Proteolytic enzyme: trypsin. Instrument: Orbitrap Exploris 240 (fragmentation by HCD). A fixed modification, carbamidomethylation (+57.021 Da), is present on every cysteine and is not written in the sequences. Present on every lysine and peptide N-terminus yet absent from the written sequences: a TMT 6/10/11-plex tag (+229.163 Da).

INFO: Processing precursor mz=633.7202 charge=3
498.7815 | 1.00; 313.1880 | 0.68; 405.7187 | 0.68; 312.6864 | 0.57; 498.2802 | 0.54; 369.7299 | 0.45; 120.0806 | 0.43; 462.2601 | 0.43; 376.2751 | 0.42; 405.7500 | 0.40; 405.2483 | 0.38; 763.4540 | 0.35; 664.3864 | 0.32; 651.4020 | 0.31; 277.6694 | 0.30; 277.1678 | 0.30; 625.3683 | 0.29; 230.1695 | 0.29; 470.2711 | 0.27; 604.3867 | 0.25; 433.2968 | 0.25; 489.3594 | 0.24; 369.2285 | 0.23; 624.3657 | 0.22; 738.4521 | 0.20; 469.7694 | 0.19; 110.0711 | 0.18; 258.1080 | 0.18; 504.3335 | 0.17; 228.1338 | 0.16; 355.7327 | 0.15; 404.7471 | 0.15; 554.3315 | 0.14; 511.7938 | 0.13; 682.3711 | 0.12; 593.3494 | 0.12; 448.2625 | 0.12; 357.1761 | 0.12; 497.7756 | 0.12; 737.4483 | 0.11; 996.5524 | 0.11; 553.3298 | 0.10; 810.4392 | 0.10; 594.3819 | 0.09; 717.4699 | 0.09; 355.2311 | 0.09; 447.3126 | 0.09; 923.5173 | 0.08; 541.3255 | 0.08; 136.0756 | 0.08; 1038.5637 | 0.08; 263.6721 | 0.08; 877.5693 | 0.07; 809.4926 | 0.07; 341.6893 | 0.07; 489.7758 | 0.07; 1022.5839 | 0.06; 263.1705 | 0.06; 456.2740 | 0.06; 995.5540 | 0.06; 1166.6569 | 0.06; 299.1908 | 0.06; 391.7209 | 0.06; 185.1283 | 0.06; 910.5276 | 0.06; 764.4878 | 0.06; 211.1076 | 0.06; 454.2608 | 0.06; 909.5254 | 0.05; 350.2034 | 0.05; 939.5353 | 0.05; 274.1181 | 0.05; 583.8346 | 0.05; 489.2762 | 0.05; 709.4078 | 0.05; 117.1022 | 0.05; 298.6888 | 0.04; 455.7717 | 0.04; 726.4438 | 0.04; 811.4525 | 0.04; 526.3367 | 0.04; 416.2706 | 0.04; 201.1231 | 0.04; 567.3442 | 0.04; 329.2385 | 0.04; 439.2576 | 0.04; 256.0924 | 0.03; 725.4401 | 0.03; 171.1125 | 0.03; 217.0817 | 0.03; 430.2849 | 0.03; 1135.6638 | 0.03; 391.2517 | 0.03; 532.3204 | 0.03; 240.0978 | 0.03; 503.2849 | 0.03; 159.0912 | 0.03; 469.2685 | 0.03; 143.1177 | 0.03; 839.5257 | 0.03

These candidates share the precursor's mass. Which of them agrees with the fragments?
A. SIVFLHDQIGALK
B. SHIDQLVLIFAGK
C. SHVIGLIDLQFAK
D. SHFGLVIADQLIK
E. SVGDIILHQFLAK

The answer is SHIDQLVLIFAGK, option B.

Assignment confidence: very strong, 99%
Assignments: y(1) (376.2751), y(2) (433.2968), y(3) (504.3335), y(4) (651.4020), y(5) (764.4878), y(6) (877.5693), b(2) (454.2608), b(3) (567.3442), b(4) (682.3711), b(4)++ (341.6893), b(5)++ (405.7187), b(6) (923.5173), b(6)++ (462.2601), b(7) (1022.5839), b(7)++ (511.7938), b(8) (1135.6638), y(2)-NH3 (416.2706), b(7)-NH3++ (503.2849), int(IDQ) (357.1761), immonium H (110.0711), immonium F (120.0806), tag ion (230.1695)